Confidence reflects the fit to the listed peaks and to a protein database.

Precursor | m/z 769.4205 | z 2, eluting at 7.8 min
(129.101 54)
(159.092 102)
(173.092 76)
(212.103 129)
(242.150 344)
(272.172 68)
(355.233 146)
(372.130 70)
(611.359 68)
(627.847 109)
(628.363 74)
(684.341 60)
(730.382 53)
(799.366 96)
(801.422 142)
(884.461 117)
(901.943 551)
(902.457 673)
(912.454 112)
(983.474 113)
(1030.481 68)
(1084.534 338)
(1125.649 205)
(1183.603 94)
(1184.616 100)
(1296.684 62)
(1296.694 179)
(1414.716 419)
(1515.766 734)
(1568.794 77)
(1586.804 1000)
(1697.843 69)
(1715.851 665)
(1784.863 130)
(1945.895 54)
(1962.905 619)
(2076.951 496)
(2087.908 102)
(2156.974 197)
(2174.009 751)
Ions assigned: 684.341 -> y6+; 799.366 -> y7+ +D; 912.454 -> y8+ +L; 1084.534 -> y10+ +TA; 1183.603 -> y11+ +V; 1296.694 -> y12+ +I; 242.150 -> b2+ +IQ; 355.233 -> b3+ +I; 129.101 -> y1-H2O+; 1184.616 -> y11+ 13C
Peptide matches:
1) IQIVTALDHNTQGK	99%
Modified residues: none
Theoretical neutral mass: 1536.8260 Da
Precursor mass error: +0.3 ppm
Explained intensity: 16%
Bond coverage: 6 of 13
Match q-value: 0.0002

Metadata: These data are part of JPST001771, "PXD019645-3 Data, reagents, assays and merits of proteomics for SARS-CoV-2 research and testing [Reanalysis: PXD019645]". Experimental condition: material: cells. Peptides were generated by digestion with trypsin. Source instrument: Orbitrap Fusion Lumos.